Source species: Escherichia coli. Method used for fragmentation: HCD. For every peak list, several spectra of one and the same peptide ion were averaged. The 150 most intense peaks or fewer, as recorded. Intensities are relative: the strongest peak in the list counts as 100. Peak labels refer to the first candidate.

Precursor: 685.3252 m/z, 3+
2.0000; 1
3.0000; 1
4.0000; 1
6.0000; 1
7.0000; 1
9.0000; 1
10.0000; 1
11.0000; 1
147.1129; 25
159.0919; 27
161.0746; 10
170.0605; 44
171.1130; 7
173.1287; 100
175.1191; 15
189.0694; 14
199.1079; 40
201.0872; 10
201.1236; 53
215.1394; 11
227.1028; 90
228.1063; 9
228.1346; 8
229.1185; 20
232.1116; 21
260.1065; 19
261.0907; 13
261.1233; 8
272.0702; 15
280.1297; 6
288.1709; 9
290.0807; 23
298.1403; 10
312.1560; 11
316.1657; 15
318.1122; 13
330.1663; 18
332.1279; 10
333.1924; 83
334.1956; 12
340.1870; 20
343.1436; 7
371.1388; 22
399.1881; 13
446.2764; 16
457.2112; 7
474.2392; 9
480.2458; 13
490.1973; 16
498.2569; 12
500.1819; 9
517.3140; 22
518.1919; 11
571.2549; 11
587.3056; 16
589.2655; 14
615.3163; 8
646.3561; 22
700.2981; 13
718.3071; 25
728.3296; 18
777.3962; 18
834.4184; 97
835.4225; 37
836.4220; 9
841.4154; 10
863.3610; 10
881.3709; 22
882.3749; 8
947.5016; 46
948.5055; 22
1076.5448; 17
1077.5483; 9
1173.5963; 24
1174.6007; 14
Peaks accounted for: y1 147.1129, y2 333.1924, y3 446.2764, y4 517.3140, y5 646.3561, y6 777.3962, y7 834.4184, y8 947.5016, y9 1076.5448, y10 1173.5963, y10²⁺ 587.3056, b2 201.1236, b3 330.1663, b4 490.1973, b5 589.2655, b6 718.3071, b7 881.3709, y2-NH3 316.1657, b3-H2O 312.1560, b5-H2O 571.2549, b6-H2O 700.2981, b7-H2O 863.3610, a2 173.1287, int GM-CO 161.0746, int LG 171.1130, int GM 189.0694, int PE-CO 199.1079, int EA 201.0872, int PE 227.1028, int VE 229.1185, int C(cam)V-CO 232.1116, int C(cam)V 260.1065, int ME 261.0907, int YP 261.1233, int EC(cam)-H2O 272.0702, int EC(cam) 290.0807, int GME 318.1122, int MEA 332.1279, int PEL 340.1870, int EC(cam)VE 518.1919, imm W 159.0919, int PE 13C 228.1063, y2 13C 334.1956, y7 13C 835.4225, y7 13C2 836.4220, b7 13C 882.3749, y8 13C 948.5055, y9 13C 1077.5483, y10 13C 1174.6007
Peptide call: SLEC(cam)VEYPELGMEAIWK
Confidence in the match: near certain, 99%
Elemental formula: C92H140N20O29S2
Calculated monoisotopic mass: 2052.9537 Da
Share of listed intensity explained: 84%
Protein: Fumarate hydratase class I, aerobic (fumA, P0AC33)
Position in protein: 499-515
Protein's organism: Escherichia coli